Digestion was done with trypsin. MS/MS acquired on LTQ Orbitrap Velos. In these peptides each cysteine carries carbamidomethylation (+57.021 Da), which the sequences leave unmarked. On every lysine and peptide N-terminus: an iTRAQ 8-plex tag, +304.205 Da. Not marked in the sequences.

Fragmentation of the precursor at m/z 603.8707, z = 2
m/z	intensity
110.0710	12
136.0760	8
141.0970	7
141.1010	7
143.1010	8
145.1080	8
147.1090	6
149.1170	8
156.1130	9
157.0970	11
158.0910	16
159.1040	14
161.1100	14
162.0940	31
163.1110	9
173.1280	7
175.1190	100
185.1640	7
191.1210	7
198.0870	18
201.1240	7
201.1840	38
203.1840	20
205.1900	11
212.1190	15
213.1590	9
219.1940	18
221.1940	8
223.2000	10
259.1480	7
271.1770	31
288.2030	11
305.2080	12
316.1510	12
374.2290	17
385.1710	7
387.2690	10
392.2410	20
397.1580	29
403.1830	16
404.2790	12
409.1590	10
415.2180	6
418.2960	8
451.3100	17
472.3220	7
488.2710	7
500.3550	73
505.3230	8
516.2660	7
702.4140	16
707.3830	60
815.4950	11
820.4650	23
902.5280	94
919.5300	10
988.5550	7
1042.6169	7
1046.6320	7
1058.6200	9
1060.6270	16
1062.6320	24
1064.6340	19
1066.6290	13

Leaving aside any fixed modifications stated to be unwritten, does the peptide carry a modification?
No, none.

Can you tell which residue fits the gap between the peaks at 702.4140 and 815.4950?
Observed 113.0810, residue mass 113.0841, matched to leucine or isoleucine (L/I).

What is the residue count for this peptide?
Its length is 8 residues.

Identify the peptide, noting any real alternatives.
* SLSDLVIR (very high, 99%)

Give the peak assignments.
158.0910 = y1-17, 175.1190 = y1, 271.1770 = y2-17, 288.2030 = y2, 305.2080 = cleaved tag, 316.1510 = LSD internal, 387.2690 = y3, 392.2410 = b1, 415.2180 = SDLV internal, 500.3550 = y4, 505.3230 = b2, 702.4140 = y6, 707.3830 = b4, 815.4950 = y7, 820.4650 = b5, 919.5300 = b6

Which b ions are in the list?
b1, b2, b4, b5 and b6.

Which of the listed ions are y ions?
y1, y2, y3, y4, y6 and y7.

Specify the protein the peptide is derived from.
Thioredoxin domain-containing protein (PHATRDRAFT_49158, B7G9P2), residues 276 to 283.